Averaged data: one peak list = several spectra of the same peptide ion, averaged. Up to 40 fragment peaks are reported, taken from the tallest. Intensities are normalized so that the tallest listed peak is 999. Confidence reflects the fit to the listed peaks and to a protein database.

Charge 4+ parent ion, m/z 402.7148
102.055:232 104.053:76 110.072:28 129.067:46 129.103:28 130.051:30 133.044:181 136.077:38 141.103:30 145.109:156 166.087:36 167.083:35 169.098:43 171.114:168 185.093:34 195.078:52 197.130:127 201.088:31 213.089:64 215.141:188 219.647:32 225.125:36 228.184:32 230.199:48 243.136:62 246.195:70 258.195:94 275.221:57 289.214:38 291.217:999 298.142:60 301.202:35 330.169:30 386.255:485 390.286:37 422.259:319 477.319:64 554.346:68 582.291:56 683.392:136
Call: [+144.1021]-LQPAEIETC[+57.0215]MK[+144.1021] (confident, 99%)
Theoretical neutral mass: 1606.8302 Da
Share of listed intensity explained: 75%
Order not shown by the fragments: P3-A4, I6-T8
Annotated peaks: 102.055: E immonium; 104.053: M immonium; 133.044: C(cam) immonium; 141.103: int(PA-CO); 145.109: intact tag; 169.098: int(PA); 201.088: int(AE); 215.141: int(EI-CO); 225.125: int(EI-H2O); 230.199: a1; 243.136: int(EI); 258.195: b1; 291.217: y1; 298.142: int(PAE); 386.255: b2; 422.259: y2; 554.346: b4; 582.291: y3; 683.392: b5

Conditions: Taxon: Plasmodium falciparum. Note that fragmentation was by HCD.